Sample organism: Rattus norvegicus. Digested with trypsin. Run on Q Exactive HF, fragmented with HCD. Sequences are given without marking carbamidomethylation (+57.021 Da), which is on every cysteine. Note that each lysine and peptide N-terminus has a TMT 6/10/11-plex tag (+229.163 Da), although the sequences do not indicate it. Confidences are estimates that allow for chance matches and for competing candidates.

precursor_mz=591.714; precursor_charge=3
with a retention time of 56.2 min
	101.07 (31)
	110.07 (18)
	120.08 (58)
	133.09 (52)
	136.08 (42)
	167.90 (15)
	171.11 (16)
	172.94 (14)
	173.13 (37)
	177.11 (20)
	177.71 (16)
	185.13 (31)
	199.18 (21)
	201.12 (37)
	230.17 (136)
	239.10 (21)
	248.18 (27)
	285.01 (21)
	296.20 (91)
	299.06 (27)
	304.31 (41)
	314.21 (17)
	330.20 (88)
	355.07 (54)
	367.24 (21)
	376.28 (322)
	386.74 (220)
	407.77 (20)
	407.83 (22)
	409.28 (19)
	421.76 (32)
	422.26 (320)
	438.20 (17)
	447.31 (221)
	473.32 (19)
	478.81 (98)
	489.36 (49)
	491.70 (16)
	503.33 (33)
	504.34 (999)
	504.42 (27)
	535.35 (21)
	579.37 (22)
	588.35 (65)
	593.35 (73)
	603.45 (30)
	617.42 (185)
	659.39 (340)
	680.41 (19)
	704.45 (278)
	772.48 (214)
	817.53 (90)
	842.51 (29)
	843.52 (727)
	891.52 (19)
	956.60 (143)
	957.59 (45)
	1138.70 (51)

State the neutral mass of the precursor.
By the relation M = (m/z − 1.00728) × 3, M is 1772.120 Da.

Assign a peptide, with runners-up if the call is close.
{"SISAALAILSLGAK": 0.99}

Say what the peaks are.
mz,ion
171.11,int. LG
173.13,int. IS-CO
185.13,int. AL
201.12,int. IS
230.17,cleaved tag
296.20,int. ILS-H2O
314.21,int. ILS
376.28,y1
447.31,y2
504.34,y3
588.35,b4
617.42,y4
659.39,b5
704.45,y5
772.48,b6
817.53,y6
843.52,b7
956.60,b8
1138.70,b10-H2O

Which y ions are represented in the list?
y1, y2, y3, y4, y5 and y6.

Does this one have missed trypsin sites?
There are none.

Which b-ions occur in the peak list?
b4, b5, b6, b7 and b8.

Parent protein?
Serine protease inhibitor A3K (Serpina3k, P05545), residues 75 to 88 (shared; other genes: 1).